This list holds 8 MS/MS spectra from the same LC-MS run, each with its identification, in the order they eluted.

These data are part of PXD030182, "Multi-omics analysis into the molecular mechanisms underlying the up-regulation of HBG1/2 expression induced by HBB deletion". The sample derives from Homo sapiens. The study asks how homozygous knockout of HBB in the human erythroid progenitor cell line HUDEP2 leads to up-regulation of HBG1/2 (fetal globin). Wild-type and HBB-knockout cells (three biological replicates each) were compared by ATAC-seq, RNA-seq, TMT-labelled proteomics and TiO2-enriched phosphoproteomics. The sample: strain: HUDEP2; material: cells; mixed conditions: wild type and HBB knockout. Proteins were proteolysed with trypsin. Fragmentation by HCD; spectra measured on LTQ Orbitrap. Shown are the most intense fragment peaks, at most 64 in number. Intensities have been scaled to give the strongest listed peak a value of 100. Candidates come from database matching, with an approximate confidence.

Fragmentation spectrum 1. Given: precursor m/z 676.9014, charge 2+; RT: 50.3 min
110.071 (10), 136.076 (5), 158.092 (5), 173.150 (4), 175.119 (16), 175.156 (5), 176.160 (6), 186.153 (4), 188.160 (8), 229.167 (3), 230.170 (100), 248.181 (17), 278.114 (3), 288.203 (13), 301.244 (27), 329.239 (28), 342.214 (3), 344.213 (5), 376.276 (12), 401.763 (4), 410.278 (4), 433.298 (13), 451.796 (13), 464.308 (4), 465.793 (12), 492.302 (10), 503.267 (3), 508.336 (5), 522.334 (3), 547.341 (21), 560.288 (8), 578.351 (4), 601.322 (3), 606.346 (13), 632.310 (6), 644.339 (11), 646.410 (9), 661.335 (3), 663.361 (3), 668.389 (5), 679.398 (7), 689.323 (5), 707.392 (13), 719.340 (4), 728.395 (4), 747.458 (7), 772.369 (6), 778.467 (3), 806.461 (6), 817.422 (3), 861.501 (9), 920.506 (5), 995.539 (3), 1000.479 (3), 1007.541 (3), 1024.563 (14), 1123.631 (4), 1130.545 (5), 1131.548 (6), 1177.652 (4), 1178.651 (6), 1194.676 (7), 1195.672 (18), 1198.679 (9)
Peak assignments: 136.08 [immonium Y]; 230.17 [intact tag]; 301.24 [a1]; 329.24 [b1]; 376.28 [y1]; 433.30 [y2]; 464.31 [a2]; 492.30 [b2]; 547.34 [y3]; 578.35 [a3]; 606.35 [b3]; 646.41 [y4]; 668.39 [p-NH3++]; 679.40 [a4]; 707.39 [b4]; 747.46 [y5]; 778.47 [a5]; 806.46 [b5]; 861.50 [y6]; 920.51 [b6]; 1007.54 [y7-NH3]; 1024.56 [y7]
Rank 1: (+229.16)-VYNTVNGK(+229.16)
How sure: 99%
Other contenders: -
Monoisotopic mass: 1351.7865 Da

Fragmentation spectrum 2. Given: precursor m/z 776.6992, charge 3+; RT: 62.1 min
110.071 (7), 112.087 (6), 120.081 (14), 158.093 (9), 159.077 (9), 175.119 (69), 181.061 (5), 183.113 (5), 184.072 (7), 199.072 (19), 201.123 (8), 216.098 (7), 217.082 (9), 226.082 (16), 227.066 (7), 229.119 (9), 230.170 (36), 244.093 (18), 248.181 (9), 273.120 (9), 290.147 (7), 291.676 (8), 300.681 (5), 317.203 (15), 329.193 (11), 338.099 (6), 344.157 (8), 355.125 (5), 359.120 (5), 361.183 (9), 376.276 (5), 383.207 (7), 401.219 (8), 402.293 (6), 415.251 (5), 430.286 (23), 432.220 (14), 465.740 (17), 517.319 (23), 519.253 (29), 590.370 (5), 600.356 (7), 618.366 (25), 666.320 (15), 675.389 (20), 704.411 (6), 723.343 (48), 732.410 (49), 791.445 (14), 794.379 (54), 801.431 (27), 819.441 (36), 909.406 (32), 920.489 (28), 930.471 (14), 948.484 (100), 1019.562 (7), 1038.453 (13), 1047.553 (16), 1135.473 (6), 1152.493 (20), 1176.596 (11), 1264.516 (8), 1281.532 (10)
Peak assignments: 112.09 [immonium R-NH3]; 120.08 [immonium F]; 158.09 [y1-NH3]; 159.08 [internal TG]; 175.12 [y1]; 183.11 [internal LS-H2O]; 199.07 [internal SE-H2O]; 201.12 [internal LS]; 216.10 [internal TGG]; 217.08 [internal SE]; 226.08 [internal EN-H2O]; 229.12 [internal EV]; 230.17 [intact tag]; 244.09 [internal EN]; 273.12 [y2-NH3]; 290.15 [y2]; 317.20 [b1]; 344.16 [y3-NH3]; 359.12 [internal NED]; 361.18 [y3]; 402.29 [a2]; 430.29 [b2]; 432.22 [y4]; 517.32 [b3]; 519.25 [y5]; 590.37 [a4]; 600.36 [b4-H2O]; 618.37 [b4]; 666.32 [y6]; 675.39 [b5]; 704.41 [a6]; 723.34 [y7]; 732.41 [b6]; 791.45 [a7]; 794.38 [y8]; 801.43 [b7-H2O]; 819.44 [b7]; 909.41 [y9]; 920.49 [a8]; 930.47 [b8-H2O]; 948.48 [b8]; 1019.56 [a9]; 1038.45 [y10]; 1047.55 [b9]; 1135.47 [y11-NH3]; 1152.49 [y11]; 1176.60 [b10]; 1264.52 [y12-NH3]; 1281.53 [y12]
Rank 1: (+229.16)-SLSTGGSEVENEDAGFSAADR
How sure: 99%
Other contenders: -
Monoisotopic mass: 2327.0716 Da

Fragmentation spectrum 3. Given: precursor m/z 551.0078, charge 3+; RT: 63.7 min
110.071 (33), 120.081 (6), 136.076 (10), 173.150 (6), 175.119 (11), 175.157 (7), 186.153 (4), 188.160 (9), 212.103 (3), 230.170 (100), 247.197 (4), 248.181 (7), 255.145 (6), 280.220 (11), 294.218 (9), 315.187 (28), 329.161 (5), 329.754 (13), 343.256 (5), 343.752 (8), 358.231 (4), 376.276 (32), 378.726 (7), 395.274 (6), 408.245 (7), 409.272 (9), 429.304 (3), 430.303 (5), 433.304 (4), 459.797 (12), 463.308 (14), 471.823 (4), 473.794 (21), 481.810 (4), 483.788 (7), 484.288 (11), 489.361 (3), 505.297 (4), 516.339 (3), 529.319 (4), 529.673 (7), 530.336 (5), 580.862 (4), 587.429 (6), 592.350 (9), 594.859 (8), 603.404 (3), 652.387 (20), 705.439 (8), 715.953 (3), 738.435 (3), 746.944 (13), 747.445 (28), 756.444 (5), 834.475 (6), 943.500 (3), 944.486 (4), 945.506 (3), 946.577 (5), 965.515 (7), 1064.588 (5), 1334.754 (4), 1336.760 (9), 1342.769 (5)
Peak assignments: 230.17 [intact tag]; 294.22 [b1++]; 343.75 [b2++]; 376.28 [y1]; 409.27 [b3++]; 463.31 [y2]; 473.79 [b4++]; 530.34 [b5++]; 587.43 [b1]; 592.35 [y3]; 594.86 [b6++]; 705.44 [y4]; 834.48 [y5]; 946.58 [b4]; 965.52 [y6]; 1064.59 [y7]
Rank 1: (+229.16)-K(+229.16)VMELESK(+229.16)
How sure: 99%
Other contenders: -
Monoisotopic mass: 1649.9995 Da

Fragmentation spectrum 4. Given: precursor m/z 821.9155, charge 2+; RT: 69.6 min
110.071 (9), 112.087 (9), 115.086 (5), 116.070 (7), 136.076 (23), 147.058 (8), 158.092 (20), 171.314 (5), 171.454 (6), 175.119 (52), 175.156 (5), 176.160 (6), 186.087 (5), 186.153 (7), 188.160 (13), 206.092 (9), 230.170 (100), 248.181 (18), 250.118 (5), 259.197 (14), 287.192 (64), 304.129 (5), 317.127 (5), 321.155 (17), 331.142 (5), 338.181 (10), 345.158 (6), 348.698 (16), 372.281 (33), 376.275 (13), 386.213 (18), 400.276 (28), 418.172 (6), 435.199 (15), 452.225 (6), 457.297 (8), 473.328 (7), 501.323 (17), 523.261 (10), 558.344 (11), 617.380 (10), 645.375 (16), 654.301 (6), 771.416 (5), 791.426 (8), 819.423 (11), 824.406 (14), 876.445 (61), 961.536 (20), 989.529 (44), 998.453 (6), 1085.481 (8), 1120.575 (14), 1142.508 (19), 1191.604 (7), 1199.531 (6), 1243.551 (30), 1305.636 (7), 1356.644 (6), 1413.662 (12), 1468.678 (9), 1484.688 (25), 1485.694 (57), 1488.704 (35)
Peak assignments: 112.09 [immonium R-NH3]; 136.08 [immonium Y]; 158.09 [y1-NH3]; 175.12 [y1]; 186.09 [internal AN]; 230.17 [intact tag]; 259.20 [a1]; 287.19 [b1]; 317.13 [internal MAN]; 321.16 [y2-NH3]; 338.18 [y2]; 345.16 [internal C[+71.0371]GL]; 372.28 [a2]; 400.28 [b2]; 435.20 [y3-NH3]; 452.23 [y3]; 473.33 [a3]; 501.32 [b3]; 523.26 [y4]; 558.34 [b4]; 617.38 [a5]; 645.38 [b5]; 654.30 [y5]; 791.43 [a6]; 819.42 [b6]; 824.41 [y7]; 876.45 [b7]; 961.54 [a8]; 989.53 [b8]; 998.45 [y8]; 1085.48 [y9]; 1120.58 [b9]; 1142.51 [y10]; 1191.60 [b10]; 1243.55 [y11]; 1305.64 [b11]; 1356.64 [y12]
Rank 1: [+229.1629]-GITGSC[+71.0371]GLMANYR
How sure: 90%
Other contenders: -

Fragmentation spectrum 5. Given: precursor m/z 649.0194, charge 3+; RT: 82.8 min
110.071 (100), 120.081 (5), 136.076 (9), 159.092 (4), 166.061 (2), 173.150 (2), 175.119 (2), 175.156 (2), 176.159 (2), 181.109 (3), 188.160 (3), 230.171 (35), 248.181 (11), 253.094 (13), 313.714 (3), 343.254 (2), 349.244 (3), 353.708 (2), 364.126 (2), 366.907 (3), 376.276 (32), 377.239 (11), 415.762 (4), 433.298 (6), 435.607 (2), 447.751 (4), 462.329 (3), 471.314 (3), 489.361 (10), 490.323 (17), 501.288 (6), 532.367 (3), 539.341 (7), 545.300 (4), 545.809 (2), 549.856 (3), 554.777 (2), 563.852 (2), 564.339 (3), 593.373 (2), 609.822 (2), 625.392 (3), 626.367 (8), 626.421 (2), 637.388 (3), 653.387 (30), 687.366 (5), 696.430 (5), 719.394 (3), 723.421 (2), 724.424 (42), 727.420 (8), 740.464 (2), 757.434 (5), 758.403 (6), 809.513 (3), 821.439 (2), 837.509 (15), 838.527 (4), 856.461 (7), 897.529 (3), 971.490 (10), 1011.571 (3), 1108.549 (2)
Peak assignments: 110.07 [immonium H]; 120.08 [immonium F]; 136.08 [immonium Y]; 230.17 [intact tag]; 253.09 [internal HD]; 349.24 [a1]; 376.28 [y1]; 377.24 [b1]; 462.33 [a2]; 490.32 [b2]; 539.34 [y2]; 545.30 [b7++]; 554.78 [y7++]; 609.82 [b8++]; 625.39 [a3]; 626.37 [y3]; 653.39 [b3]; 696.43 [a4]; 724.42 [b4]; 727.42 [y4]; 809.51 [a5]; 837.51 [b5]; 856.46 [y5]; 971.49 [y6]; 1108.55 [y7]
Rank 1: (+229.16)-FIYAIHDETSYK(+229.16)
How sure: 99%
Other contenders: -
Monoisotopic mass: 1944.0399 Da

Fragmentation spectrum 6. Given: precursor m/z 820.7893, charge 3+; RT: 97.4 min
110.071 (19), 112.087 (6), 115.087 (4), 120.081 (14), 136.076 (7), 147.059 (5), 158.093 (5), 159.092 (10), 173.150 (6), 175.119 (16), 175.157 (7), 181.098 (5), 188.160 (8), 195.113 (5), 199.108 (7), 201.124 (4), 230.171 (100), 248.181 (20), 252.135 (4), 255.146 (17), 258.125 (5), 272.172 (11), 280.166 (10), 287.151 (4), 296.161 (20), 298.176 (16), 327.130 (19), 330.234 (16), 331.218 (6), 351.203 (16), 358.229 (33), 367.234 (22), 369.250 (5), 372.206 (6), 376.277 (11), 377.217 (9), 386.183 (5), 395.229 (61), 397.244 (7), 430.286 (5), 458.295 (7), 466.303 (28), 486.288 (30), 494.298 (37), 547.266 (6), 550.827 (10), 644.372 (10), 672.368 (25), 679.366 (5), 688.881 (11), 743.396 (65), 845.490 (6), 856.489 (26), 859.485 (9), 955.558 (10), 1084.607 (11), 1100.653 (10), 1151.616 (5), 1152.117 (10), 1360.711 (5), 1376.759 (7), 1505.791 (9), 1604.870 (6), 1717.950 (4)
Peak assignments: 112.09 [immonium R-NH3]; 120.08 [immonium F]; 158.09 [y1-NH3]; 159.09 [immonium W]; 175.12 [y1]; 201.12 [internal VT]; 230.17 [intact tag]; 255.15 [y2-NH3]; 258.13 [internal WA]; 272.17 [y2]; 280.17 [internal PVT-H2O]; 298.18 [internal PVT]; 330.23 [a1]; 358.23 [b1]; 386.18 [internal QWA]; 458.30 [a2]; 486.29 [b2]; 547.27 [y4]; 550.83 [y7++]; 644.37 [a3]; 672.37 [b3]; 688.88 [y9++]; 856.49 [b5]; 859.49 [b10++]; 955.56 [b6]; 1084.61 [b7]; 1100.65 [y7]; 1360.71 [b9]; 1376.76 [y9]; 1505.79 [y10]; 1604.87 [y11]
Rank 1: [+229.1629]-QQWALVEFEK[+229.1629]PVTC[+71.0371]PR
How sure: 90%
Other contenders: -

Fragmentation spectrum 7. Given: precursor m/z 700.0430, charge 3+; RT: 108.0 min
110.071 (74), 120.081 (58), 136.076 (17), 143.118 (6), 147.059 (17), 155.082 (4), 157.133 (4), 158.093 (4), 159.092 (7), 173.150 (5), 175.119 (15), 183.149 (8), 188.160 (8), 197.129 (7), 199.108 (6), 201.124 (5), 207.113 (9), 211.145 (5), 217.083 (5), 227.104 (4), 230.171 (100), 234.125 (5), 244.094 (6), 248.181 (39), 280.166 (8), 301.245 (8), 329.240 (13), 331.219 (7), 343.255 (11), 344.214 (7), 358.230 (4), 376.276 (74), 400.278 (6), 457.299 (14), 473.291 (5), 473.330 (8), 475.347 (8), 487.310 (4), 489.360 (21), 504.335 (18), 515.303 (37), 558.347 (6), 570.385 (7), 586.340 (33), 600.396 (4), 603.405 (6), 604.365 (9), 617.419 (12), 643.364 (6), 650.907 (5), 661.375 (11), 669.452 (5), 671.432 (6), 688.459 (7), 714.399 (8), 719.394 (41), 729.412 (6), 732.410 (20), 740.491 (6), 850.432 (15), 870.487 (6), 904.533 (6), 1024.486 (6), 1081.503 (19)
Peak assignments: 120.08 [immonium F]; 230.17 [intact tag]; 344.21 [b1]; 376.28 [y1]; 457.30 [b2]; 489.36 [y2]; 600.40 [y3-NH3]; 604.37 [b3]; 617.42 [y3]; 671.43 [y4-NH3]; 688.46 [y4]; 719.39 [b4]; 850.43 [b5]; 904.53 [y6]; 1024.49 [b6]; 1081.50 [b7]
Rank 1: [+229.1629]-NLFDMC[+71.0371]GISEAQLK[+229.1629]
How sure: 90%
Other contenders: -

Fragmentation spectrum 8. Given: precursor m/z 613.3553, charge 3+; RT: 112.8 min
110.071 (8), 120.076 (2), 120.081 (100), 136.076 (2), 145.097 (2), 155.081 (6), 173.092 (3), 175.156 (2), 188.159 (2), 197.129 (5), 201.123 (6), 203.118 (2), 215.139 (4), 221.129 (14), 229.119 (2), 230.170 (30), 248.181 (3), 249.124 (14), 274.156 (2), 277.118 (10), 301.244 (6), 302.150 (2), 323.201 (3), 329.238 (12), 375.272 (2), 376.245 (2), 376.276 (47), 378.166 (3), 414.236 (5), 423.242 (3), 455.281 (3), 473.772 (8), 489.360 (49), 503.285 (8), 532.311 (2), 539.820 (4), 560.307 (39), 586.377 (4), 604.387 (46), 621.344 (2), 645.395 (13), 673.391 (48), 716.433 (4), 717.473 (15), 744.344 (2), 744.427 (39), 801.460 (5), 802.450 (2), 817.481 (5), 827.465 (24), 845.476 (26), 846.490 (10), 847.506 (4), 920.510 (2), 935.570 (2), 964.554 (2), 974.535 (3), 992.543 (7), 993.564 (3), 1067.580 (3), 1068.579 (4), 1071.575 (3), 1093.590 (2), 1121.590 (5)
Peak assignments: 120.08 [immonium F]; 145.10 [internal AT-CO]; 155.08 [internal AT-H2O]; 173.09 [internal AT]; 201.12 [internal ID-CO]; 221.13 [internal TF-CO]; 229.12 [internal ID]; 230.17 [intact tag]; 249.12 [internal TF]; 277.12 [internal FE]; 301.24 [a1]; 329.24 [b1]; 376.28 [y1]; 378.17 [internal TFE]; 489.36 [y2]; 503.29 [b2]; 532.31 [a3]; 560.31 [b3]; 586.38 [y3-H2O]; 604.39 [y3]; 645.40 [a4]; 673.39 [b4]; 716.43 [a5]; 717.47 [y4]; 744.43 [b5]; 817.48 [a6]; 827.47 [b6-H2O]; 845.48 [b6]; 964.55 [a7]; 974.54 [b7-H2O]; 992.54 [b7]; 1093.59 [a8]; 1121.59 [b8]
Rank 1: [+229.1629]-VC[+71.0371]GLATFEIDLK[+229.1629]
How sure: 90%
Other contenders: -